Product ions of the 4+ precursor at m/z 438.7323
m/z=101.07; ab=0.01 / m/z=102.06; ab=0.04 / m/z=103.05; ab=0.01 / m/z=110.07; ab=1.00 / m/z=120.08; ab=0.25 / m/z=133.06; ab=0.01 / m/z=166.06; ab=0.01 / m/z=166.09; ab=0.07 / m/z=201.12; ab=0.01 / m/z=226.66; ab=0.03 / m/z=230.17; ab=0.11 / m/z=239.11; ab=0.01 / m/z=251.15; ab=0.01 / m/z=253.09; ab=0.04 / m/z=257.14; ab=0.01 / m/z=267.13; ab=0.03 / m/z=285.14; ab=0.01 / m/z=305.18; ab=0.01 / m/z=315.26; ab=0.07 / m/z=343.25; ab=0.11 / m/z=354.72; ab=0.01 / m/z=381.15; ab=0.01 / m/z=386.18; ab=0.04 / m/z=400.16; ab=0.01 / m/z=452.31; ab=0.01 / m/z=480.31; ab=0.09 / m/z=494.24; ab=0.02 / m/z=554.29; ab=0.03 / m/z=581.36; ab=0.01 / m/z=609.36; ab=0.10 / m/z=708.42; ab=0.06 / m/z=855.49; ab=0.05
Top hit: [TMT6plex]-LHEVFHDQLHTF [almost certain, 99%]
Theoretical neutral mass: 1750.8994 Da | Precursor error: +0.4 ppm | Explained intensity: 96% | Species: Homo sapiens | Precursor neutral mass: 1750.900 Da | Stretches of unproven order: H6-D7, Q8-H10
Assignments: 166.09 (y1), 267.13 (y2), 343.25 (b1), 480.31 (b2), 609.36 (b3), 305.18 (b3(2+)), 708.42 (b4), 354.72 (b4(2+)), 855.49 (b5), 554.29 (b7(2+)), 386.18 (y3-18), 315.26 (a1), 452.31 (a2), 581.36 (a3), 239.11 (int. HT), 251.15 (int. LH), 253.09 (int. HD), 257.14 (int. FH-28), 285.14 (int. FH), 381.15 (int. HDQ), 400.16 (int. FHD), 494.24 (int. HDQL), 101.07 (Q immonium), 102.06 (E immonium), 110.07 (H immonium), 120.08 (F immonium), 230.17 (intact tag)

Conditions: Sample origin: Homo sapiens. The protein sample was treated with trypsin for digestion.